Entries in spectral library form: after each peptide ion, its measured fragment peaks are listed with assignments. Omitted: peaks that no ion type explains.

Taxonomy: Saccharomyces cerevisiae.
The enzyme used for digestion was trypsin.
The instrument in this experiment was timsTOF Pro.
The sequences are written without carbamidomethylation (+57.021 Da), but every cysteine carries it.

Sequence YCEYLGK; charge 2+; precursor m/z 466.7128
204.1323 73 y2
290.0797 278 internal CE
296.1077 38 a2
317.2163 299 y3
324.1012 73 b2
376.1753 57 y6-H2O²⁺
425.1471 82 a3
435.1337 62 b3-H2O
453.1411 475 b3
480.2815 370 y4
566.2264 91 internal CEYL
591.3148 173 y5-H2O
609.3223 665 y5
752.3246 45 y6-NH3
769.3492 999 y6
932.4092 123 p
Reliability: very strong

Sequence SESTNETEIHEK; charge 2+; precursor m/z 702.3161
217.0780 25 b2
345.1414 17 internal TNE
387.1479 17 b4-H2O
413.2102 30 y3
491.7248 22 y8-NH3²⁺
502.1796 20 b5-NH3
526.2977 64 y4
541.7615 16 y9-H2O²⁺
550.7683 16 y9²⁺
594.2784 119 y10²⁺
648.2420 25 b6
649.7926 17 y11-H2O²⁺
655.3351 26 y5
693.3094 38 p-H2O²⁺
693.8077 105 p-NH3²⁺
756.3845 88 y6
885.4318 46 y7
973.4089 21 b9-H2O
999.4725 48 y8
1100.5148 21 y9
1403.6221 999 p
Reliability: very strong

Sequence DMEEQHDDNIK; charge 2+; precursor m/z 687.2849
374.2372 17 y3
376.1134 14 b3
489.2660 13 y4
499.7276 15 y8²⁺
505.1588 10 b4
555.2443 10 y9-H2O²⁺
604.2941 17 y5
678.2765 31 p-H2O²⁺
741.3491 36 y6
770.2736 11 b6
852.3906 15 y7-NH3
869.4077 20 y7
998.4543 10 y8
1114.3732 10 b9
1127.4949 41 y9
1258.5334 42 y10
1373.5602 999 p
Reliability: very strong

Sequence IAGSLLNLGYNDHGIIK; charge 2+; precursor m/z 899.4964
414.2726 50 a5
424.2520 23 b5-H2O
430.3021 16 y4
442.2656 81 b5
527.3519 41 a6
537.3378 29 b6-H2O
555.3450 39 b6
567.3610 66 y5
669.3918 30 b7
682.3850 19 y6
764.4683 18 b8-H2O
782.4766 42 b8
796.4288 38 y7
798.4290 22 y15-H2O²⁺
842.9553 17 y16²⁺
843.4504 22 y16²⁺ 13C
1016.5127 55 y9
1613.8619 77 y15
1651.8684 20 b16
1797.9801 999 p
Reliability: very strong